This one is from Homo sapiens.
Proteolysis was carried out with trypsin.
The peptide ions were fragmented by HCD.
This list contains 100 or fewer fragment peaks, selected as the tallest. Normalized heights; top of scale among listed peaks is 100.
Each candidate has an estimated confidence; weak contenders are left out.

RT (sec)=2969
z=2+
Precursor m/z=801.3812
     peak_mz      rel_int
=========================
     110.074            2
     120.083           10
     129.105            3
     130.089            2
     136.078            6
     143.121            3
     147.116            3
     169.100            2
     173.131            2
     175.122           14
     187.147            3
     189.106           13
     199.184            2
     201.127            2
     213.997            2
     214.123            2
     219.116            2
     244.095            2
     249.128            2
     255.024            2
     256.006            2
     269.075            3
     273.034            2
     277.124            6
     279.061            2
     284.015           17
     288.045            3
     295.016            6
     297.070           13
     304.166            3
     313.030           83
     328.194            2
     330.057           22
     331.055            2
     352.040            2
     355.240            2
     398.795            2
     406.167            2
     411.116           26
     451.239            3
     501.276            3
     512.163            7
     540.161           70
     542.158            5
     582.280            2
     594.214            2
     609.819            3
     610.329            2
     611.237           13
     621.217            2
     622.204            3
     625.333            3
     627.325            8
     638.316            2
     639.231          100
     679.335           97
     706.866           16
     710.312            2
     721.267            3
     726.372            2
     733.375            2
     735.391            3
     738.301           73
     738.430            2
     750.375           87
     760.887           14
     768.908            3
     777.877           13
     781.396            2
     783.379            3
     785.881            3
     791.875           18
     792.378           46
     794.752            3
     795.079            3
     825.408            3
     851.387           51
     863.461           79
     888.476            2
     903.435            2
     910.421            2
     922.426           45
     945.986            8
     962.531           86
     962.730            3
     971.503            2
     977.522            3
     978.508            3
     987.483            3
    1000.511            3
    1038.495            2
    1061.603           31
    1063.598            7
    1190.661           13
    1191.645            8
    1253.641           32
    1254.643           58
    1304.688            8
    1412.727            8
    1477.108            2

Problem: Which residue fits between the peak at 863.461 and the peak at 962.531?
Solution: The spacing of 99.070 matches valine (V), whose residue mass is 99.068.

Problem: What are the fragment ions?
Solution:
110.074,immonium H
120.083,immonium F
175.122,y1
304.166,y2
328.194,int. EVV
451.239,y3
582.280,y4
679.335,y5
750.375,y6
863.461,y7
962.531,y8
1061.603,y9
1304.688,y11

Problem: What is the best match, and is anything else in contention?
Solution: C[Carbamidomethyl]HNEVVLAPMFER
Certainty: firm
Close rivals: none

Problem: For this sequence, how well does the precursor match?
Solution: Theoretical m/z 801.3818; mass error -0.7 ppm.

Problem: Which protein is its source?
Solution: LIM domain kinase 2 (LIMK2, P53671), residues 124 to 136.